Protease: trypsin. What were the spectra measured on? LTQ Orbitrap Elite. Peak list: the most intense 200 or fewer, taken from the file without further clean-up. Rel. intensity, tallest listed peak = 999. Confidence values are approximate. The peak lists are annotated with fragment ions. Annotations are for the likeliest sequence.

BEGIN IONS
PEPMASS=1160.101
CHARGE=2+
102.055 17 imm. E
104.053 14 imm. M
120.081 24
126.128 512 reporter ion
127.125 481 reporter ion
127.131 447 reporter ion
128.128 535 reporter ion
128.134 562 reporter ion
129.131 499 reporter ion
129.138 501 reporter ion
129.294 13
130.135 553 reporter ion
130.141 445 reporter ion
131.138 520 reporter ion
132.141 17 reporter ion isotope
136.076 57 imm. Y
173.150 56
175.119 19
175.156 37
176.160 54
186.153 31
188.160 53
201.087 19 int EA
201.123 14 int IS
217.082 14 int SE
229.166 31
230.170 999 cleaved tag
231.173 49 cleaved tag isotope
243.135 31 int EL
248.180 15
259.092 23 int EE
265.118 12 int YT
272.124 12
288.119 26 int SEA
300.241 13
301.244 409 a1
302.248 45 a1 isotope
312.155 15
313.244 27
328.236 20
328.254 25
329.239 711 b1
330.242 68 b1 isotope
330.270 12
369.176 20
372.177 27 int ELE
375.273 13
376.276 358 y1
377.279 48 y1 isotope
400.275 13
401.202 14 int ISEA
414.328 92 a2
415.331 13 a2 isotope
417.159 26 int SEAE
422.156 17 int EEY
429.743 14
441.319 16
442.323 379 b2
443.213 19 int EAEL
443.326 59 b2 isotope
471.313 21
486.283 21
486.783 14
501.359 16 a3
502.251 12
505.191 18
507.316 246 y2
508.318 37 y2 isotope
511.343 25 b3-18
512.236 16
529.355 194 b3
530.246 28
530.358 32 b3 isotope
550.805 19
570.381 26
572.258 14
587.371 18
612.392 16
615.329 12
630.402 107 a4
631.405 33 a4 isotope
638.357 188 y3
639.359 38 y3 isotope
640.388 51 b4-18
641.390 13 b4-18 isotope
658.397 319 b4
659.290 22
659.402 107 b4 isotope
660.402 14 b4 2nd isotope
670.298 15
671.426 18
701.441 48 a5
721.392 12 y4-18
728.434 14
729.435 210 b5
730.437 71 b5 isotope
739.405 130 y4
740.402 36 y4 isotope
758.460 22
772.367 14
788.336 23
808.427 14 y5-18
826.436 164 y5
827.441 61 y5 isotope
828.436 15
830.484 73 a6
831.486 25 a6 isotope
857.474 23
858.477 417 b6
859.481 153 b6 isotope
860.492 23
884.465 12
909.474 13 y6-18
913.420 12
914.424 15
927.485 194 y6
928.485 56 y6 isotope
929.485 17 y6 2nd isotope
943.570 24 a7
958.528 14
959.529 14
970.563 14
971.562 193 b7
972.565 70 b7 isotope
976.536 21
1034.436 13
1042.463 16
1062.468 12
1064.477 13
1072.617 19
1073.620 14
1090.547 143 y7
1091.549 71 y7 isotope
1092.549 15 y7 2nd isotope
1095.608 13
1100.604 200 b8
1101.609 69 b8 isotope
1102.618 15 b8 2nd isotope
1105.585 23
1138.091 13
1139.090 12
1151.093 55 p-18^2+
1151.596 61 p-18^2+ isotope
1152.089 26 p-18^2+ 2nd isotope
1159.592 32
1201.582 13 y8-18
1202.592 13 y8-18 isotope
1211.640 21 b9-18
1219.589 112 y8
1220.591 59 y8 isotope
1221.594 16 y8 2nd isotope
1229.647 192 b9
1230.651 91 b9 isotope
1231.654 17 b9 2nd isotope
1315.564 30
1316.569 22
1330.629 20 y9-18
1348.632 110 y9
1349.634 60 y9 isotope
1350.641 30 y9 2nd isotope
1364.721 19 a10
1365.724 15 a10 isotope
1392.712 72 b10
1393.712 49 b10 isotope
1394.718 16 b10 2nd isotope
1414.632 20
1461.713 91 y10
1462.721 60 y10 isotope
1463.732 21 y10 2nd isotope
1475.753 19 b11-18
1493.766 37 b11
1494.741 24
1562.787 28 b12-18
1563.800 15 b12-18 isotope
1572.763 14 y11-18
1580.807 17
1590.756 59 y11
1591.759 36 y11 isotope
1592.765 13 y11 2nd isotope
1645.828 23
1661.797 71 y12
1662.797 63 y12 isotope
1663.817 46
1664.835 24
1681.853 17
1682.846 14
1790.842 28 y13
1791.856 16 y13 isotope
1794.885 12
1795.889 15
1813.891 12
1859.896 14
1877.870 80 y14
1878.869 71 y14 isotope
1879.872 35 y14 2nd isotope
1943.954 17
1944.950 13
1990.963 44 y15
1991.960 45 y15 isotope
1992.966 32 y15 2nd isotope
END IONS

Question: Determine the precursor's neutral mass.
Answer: 2318.187 Da, obtained as 2 × (m/z − 1.00728).

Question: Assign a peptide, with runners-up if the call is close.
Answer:
* [+229.1629]-VISEAELEEYTSTMMK[+229.1629], 99%

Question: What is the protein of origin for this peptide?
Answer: Secretagogin (Scgn, F1LN07), residues 144 to 159.

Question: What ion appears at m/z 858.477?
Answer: At m/z 858.477: b6, corresponding to the first 6 residues (VISEAE), charge 1+.

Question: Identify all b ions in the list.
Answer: b1, b2, b3, b4, b5, b6, b7, b8, b9, b10 and b11.